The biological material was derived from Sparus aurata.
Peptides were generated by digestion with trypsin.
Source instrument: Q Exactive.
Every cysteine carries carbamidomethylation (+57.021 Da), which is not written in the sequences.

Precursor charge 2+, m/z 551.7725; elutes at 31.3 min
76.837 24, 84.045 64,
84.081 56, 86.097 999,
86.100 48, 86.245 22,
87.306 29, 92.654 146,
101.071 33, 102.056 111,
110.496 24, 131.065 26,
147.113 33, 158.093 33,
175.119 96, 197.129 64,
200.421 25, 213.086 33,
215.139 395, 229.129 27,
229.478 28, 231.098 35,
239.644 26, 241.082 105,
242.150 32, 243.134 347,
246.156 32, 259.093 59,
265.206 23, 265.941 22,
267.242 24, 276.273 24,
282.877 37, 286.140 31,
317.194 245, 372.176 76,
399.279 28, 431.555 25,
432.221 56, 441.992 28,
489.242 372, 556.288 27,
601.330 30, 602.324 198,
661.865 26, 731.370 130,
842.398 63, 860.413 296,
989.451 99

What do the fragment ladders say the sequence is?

Precursor record: m/z 551.7725 | charge 2+ | neutral mass 1101.530 Da.

y series, read from the C-terminus, beginning at water plus a proton (19.018):
y1 175.119: +156.101 = R
y2 246.156: +71.037 = A
y3 317.194: +71.038 = A
y4 432.221: +115.027 = D
y5 489.242: +57.021 = G
y6 602.324: +113.082 = L/I
y7 731.370: +129.046 = E
y8 860.413: +129.043 = E
y9 989.451: +129.038 = E
MH+ - last y ion: 113.09 = L/I

From the N-terminus, the b series, with one proton (1.007) as its origin:
b2 243.134: +242.127 = a gap that fits E + L/I, or K + N (order open)
b3 372.176: +129.042 = E

The match is IEEELGDAAR (calculated mass 1101.530 Da). These steps cannot tell L from I.

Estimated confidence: secure, 99%
Annotation: Imm-E-H2O at 84.045; Imm-L/I at 86.097; Imm-E at 102.056; y1-NH3 at 158.093; y1 at 175.119; a2 at 215.139; y2-NH3 at 229.129; internal EE-CO at 231.098; internal EE-H2O at 241.082; b2 at 243.134; y2 at 246.156; internal EE at 259.093; internal LGD at 286.140; y3 at 317.194; b3 at 372.176; y4 at 432.221; y5 at 489.242; y6 at 602.324; y7 at 731.370; y8-H2O at 842.398; y8 at 860.413; y9 at 989.451